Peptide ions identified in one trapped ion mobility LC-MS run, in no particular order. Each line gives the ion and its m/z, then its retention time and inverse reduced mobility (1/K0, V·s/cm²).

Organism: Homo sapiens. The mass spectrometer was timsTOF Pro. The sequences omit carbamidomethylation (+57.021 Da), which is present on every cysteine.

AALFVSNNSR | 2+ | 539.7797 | 33.0 min | 0.883
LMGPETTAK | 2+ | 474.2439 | 24.1 min | 0.818
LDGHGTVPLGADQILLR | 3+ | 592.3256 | 65.1 min | 0.840
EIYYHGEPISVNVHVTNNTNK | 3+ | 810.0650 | 48.0 min | 1.029
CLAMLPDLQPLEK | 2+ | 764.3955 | 79.7 min | 1.041
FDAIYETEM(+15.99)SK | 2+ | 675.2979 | 41.9 min | 0.967
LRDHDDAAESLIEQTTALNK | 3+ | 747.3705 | 55.6 min | 0.909
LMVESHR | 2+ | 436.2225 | 13.1 min | 0.793
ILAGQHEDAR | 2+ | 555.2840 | 13.8 min | 0.898
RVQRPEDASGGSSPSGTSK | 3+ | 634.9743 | 11.9 min | 0.865
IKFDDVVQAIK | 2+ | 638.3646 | 60.6 min | 0.962
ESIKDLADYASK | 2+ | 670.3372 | 46.6 min | 0.971
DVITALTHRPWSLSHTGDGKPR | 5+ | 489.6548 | 54.2 min | 0.819
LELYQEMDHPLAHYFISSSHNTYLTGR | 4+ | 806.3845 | 72.4 min | 1.027
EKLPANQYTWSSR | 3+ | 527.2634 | 36.9 min | 0.790
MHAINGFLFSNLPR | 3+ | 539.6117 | 70.3 min | 0.799
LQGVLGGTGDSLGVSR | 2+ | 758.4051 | 53.9 min | 1.020
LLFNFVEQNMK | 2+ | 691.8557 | 77.5 min | 1.007
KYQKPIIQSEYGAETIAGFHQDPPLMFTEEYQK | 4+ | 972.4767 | 71.2 min | 1.031
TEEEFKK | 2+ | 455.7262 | 0.0 min | 0.785
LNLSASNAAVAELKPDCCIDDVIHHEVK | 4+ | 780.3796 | 69.4 min | 1.018
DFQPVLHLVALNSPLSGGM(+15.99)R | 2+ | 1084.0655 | 87.1 min | 1.240
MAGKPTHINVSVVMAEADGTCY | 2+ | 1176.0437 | 61.4 min | 1.277
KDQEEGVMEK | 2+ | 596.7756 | 11.7 min | 0.892
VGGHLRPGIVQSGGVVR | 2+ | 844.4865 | 32.4 min | 1.108
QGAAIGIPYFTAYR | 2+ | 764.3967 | 75.8 min | 1.018
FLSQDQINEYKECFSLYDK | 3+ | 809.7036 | 70.9 min | 0.950
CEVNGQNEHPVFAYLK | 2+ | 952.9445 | 49.0 min | 1.147
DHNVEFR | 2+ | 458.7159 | 18.3 min | 0.822
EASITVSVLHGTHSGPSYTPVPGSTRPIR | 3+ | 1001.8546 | 51.3 min | 1.114
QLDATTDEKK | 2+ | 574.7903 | 4.7 min | 0.902
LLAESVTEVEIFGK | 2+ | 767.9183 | 77.2 min | 1.054
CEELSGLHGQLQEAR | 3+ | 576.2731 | 38.1 min | 0.907
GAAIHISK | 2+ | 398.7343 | 13.9 min | 0.780
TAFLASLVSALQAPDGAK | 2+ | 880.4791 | 97.8 min | 1.193
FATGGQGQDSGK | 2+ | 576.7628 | 12.1 min | 0.875
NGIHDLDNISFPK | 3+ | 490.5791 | 56.4 min | 0.776
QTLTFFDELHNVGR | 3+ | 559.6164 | 69.5 min | 0.867
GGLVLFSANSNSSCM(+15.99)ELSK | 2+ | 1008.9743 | 61.7 min | 1.201
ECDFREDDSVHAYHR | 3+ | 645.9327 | 26.2 min | 0.901
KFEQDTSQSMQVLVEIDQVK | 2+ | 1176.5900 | 70.2 min | 1.274
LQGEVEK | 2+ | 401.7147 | 8.9 min | 0.787
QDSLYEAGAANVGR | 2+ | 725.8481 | 40.0 min | 0.995
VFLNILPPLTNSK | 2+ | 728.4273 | 85.9 min | 1.020
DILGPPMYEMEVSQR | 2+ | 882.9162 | 74.4 min | 1.107
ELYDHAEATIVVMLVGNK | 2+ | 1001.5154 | 86.8 min | 1.209
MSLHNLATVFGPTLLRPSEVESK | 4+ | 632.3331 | 78.3 min | 0.899
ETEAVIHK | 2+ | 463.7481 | 11.0 min | 0.805
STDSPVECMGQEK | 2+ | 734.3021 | 31.1 min | 0.985
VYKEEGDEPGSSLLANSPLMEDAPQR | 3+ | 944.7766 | 66.9 min | 1.005
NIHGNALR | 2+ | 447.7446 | 25.5 min | 0.820
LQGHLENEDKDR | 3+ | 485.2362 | 12.7 min | 0.792
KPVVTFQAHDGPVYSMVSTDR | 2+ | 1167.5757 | 52.1 min | 1.273
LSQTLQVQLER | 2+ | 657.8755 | 48.1 min | 0.977
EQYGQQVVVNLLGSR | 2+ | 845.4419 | 70.9 min | 1.086
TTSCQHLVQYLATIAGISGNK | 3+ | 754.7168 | 84.3 min | 1.022
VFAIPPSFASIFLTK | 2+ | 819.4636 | 104.1 min | 1.048
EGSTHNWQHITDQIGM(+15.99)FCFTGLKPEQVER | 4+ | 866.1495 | 72.0 min | 1.037
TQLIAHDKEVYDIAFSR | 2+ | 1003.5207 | 55.1 min | 1.211
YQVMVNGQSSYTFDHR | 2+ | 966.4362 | 45.8 min | 1.141
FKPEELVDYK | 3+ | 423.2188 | 47.7 min | 0.769
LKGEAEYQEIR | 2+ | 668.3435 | 27.4 min | 0.973
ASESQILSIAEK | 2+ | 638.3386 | 50.9 min | 0.949
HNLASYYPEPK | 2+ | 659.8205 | 33.9 min | 0.955
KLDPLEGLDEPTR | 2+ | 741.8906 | 51.8 min | 1.010
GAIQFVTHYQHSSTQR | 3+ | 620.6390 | 33.6 min | 0.861
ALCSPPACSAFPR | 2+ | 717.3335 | 45.2 min | 0.997
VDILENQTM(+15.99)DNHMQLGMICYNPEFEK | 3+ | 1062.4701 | 77.3 min | 1.076